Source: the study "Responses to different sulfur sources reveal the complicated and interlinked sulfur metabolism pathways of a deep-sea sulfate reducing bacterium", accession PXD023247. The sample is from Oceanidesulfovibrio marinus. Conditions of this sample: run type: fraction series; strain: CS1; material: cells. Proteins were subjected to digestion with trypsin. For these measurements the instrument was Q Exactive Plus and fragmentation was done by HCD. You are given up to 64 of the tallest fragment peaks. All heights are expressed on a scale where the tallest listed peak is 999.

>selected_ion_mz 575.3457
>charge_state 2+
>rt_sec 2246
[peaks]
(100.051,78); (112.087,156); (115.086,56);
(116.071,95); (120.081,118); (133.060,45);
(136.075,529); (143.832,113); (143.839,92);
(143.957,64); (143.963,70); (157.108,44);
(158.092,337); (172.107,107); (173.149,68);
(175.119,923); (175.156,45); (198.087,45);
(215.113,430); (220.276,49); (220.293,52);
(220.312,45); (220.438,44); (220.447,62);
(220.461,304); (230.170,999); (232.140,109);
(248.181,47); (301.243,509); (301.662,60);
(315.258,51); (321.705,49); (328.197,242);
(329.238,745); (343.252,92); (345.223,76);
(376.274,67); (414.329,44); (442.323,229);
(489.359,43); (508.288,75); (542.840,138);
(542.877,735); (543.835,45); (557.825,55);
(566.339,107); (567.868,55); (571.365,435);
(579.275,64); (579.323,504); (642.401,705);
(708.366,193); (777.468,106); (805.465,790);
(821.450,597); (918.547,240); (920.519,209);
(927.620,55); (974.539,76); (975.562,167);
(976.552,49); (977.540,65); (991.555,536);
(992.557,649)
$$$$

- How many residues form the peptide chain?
  The peptide has 8 residues.

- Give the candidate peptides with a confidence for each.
  [TMT6plex]-VIEAYLGR, secure, 99%

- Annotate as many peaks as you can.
  230.170 [tag ion]; 175.119 [y(1)]; 805.465 [b(5)]; 329.238 [b(1)]; 642.401 [b(4)]; 821.450 [y(7)]; 136.075 [imm(Y)]; 301.243 [a(1)]; 579.323 [y(5)]; 571.365 [b(3)]; 215.113 [y(2)-17]; 158.092 [y(1)-17]; 328.197 [y(3)-17]; 918.547 [b(6)]; 442.323 [b(2)]; 708.366 [y(6)]; 975.562 [b(7)]; 112.087 [imm(R-17)]; 232.140 [y(2)]; 566.339 [p-18^2]; 777.468 [a(5)]; 345.223 [y(3)]; 508.288 [y(4)]; 157.108 [y(1)-18]; 414.329 [a(2)]